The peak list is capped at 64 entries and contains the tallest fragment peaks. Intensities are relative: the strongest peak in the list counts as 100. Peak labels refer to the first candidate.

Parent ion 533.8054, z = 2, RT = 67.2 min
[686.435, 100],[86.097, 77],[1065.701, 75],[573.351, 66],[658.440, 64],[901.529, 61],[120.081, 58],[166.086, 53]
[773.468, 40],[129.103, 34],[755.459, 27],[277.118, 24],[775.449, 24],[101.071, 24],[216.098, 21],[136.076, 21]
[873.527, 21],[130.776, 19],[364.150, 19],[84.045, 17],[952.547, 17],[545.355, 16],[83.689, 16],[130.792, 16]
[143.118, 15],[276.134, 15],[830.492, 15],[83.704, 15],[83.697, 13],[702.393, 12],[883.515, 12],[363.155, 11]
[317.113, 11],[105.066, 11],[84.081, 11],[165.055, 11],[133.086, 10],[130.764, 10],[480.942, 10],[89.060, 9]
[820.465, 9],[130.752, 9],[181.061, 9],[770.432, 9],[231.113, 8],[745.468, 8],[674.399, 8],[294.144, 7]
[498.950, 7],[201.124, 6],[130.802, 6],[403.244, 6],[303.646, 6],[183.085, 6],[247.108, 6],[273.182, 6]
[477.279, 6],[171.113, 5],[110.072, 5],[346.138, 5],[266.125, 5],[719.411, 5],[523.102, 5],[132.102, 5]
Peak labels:
mz,ion
166.086,y1
294.144,y2
820.465,y7
403.244,b3
573.351,b5
686.435,b6
773.468,b7
901.529,b8
276.134,y2-H2O
277.118,y2-NH3
364.150,y3-NH3
755.459,b7-H2O
883.515,b8-H2O
545.355,a5
658.440,a6
745.468,a7
873.527,a8
143.118,int AV-CO
171.113,int AV
201.124,int IS
216.098,int SQ
84.045,immonium Q-NH3
86.097,immonium L/I
101.071,immonium Q
120.081,immonium F
Top candidate: FVRAVISQF (0.99)
Modified residues: none | Molecular formula: C51H79N13O12 | Theoretical neutral mass: 1065.5971 Da | Error: -0.8 ppm | Bond coverage: 6 of 8 | Protein's organism: Homo sapiens | Observed mass: 1065.596 Da | Order taken from the database: F1-V2, A4-V5

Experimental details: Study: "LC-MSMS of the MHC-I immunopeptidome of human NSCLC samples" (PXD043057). The analysed material came from Homo sapiens. Conditions of this sample: material: lung tumor tissue; clinical group: non-small cell lung carcinoma; extract: MHC class I immunoprecipitation (W6/32), eluted peptides. No protease was used to prepare these peptides. Measurements were performed with orbitrap as the instrument.